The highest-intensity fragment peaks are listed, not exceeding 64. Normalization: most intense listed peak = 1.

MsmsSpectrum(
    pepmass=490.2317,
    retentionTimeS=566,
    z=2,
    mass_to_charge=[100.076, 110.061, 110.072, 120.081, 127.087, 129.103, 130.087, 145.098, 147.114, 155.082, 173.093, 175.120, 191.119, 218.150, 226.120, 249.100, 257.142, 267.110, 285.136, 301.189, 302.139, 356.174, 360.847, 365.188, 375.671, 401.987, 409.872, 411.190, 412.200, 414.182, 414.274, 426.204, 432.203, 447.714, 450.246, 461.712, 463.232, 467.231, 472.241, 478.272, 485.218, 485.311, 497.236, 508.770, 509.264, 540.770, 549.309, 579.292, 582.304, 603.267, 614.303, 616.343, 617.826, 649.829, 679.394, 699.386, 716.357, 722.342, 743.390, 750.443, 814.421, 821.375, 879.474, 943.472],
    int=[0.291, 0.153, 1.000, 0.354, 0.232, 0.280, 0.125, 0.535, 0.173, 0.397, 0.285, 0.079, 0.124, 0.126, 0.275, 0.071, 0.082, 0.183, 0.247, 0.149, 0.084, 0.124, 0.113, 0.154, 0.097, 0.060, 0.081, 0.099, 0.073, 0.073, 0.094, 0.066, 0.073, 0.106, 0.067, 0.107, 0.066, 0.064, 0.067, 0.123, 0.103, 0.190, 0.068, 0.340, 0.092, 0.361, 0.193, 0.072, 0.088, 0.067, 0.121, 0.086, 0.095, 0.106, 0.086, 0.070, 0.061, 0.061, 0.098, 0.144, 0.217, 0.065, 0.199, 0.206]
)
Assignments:
y1 175.120
y5 616.343
Putative peptide: TDM(+15.99)DNIVR - very likely, 90%
Modified residues: oxidation on M3
Monoisotopic mass: 978.4440 Da
Error: +4.9 ppm
Protein: Protein ATP12, mitochondrial (ATP12, P22135)
Order not fixed by the main ion series: T1-M3, D4-V7
Apparently also in the isolation window: ATAFHEAGHAIM(+15.99)AK/3 at m/z 490.91, with y1 147.114, b2 173.093, y2 218.150, y3 365.188, y4 478.272, y5 549.309, y7 743.390, y8 814.421, y9 943.472

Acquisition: The analysed material came from Saccharomyces cerevisiae. Sample details: material: mitochondria; genotype: fmp40 deletion; method: Orbitrap Exploris 480, DDA positive mode. Digestion protease: trypsin. Note that fragmentation was by HCD.